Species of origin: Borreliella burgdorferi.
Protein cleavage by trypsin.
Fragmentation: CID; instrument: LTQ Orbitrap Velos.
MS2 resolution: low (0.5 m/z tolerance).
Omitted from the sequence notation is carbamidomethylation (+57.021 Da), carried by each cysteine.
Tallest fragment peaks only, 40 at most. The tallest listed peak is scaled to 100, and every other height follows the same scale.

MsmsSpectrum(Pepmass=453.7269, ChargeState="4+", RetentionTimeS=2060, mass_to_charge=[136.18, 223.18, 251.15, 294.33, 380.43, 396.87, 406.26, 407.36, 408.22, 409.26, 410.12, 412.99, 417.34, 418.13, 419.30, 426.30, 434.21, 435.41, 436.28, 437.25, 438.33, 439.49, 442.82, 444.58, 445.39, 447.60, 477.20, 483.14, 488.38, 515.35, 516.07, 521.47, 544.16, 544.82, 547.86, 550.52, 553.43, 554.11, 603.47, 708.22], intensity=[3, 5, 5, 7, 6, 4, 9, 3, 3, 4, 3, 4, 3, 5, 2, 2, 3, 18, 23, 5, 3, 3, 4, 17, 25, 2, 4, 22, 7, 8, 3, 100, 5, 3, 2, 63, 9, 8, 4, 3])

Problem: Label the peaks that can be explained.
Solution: y8^2 = 444.58, y9^2 = 488.38, y11^2 = 603.47, y13^3 = 483.14, y14^3 = 521.47, y15^3 = 550.52, b2 = 251.15, b6 = 708.22, a2 = 223.18

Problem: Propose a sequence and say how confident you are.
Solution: YSDIKTESEGDGNIKR (prob. 0.90)

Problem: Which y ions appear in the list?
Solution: y8, y9, y11, y13, y14 and y15.

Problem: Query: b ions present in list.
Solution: b2 and b6.

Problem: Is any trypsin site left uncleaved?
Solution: Yes, 2: after K5 and K15.

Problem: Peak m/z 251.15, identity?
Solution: The signal at m/z 251.15 is annotated b2: the first 2 residues (YS), charge 1+.